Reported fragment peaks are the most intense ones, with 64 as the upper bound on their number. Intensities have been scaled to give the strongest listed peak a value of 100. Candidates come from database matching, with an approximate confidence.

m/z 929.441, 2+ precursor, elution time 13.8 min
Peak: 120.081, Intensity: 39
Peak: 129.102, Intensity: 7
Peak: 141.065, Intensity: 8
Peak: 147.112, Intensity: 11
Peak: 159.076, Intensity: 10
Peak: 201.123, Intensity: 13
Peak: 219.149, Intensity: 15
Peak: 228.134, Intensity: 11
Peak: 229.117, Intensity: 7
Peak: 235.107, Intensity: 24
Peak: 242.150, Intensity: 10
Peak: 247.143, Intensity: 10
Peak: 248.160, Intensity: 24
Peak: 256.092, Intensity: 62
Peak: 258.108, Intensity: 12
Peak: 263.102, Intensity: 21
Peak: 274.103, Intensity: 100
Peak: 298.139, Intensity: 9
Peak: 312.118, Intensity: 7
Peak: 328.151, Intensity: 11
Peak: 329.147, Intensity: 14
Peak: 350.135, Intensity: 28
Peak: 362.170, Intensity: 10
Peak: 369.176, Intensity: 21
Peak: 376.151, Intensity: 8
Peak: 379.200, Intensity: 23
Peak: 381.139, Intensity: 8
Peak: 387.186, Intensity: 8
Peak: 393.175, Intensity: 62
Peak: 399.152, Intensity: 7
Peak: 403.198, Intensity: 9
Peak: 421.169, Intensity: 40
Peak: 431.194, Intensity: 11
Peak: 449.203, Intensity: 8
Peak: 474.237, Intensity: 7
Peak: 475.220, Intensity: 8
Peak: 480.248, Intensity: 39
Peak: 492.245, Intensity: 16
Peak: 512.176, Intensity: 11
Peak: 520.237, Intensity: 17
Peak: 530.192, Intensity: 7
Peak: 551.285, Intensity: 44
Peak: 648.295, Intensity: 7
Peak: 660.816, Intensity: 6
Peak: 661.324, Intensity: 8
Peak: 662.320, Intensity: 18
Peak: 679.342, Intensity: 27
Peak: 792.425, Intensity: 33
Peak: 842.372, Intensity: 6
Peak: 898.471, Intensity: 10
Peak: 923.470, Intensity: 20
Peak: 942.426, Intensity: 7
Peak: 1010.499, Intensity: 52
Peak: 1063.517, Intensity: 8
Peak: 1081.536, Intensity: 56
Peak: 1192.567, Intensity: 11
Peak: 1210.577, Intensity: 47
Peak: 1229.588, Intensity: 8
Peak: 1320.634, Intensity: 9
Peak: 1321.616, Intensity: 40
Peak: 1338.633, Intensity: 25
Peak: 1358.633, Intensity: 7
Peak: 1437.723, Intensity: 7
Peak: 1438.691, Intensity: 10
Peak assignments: 147.112 (y1), 248.160 (y2), 379.200 (y3), 480.248 (y4), 551.285 (y5), 679.342 (y6), 792.425 (y7), 923.470 (y8), 1010.499 (y9), 1081.536 (y10), 1210.577 (y11), 1338.633 (y12), 159.076 (b2), 274.103 (b3), 421.169 (b4), 520.237 (b5), 648.295 (b6), 129.102 (y1-H2O), 362.170 (y3-NH3), 662.320 (y6-NH3), 1063.517 (y10-H2O), 1192.567 (y11-H2O), 1320.634 (y12-H2O), 1321.616 (y12-NH3), 660.816 (y12-H2O(2+)), 141.065 (b2-H2O), 256.092 (b3-H2O), 393.175 (a4), 492.245 (a5), 219.149 (int FV-CO), 228.134 (int VQ), 235.107 (int DF-CO), 242.150 (int LQ), 247.143 (int FV), 258.108 (int QE), 263.102 (int DF), 329.147 (int QEA), 350.135 (int SDF), 403.198 (int ASML), 449.203 (int SDFV), 120.081 (immonium F), 661.324 (y12-H2O(2+) M+1)
Candidates:
1. ASDFVQEASMLQATMTK - 99%
Modified residues: none | Share of listed intensity explained: 84% | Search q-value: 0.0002 | Residues the ladder does not order: A1-S2

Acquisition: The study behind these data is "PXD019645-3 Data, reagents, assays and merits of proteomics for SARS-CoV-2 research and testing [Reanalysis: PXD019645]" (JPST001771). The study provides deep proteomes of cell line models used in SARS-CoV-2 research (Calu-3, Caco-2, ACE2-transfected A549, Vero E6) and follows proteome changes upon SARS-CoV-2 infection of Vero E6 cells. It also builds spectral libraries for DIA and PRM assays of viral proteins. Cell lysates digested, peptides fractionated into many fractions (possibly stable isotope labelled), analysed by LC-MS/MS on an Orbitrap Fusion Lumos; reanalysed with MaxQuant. Sample details: material: cells. Protease: trypsin. The peptides were measured on Orbitrap Fusion Lumos.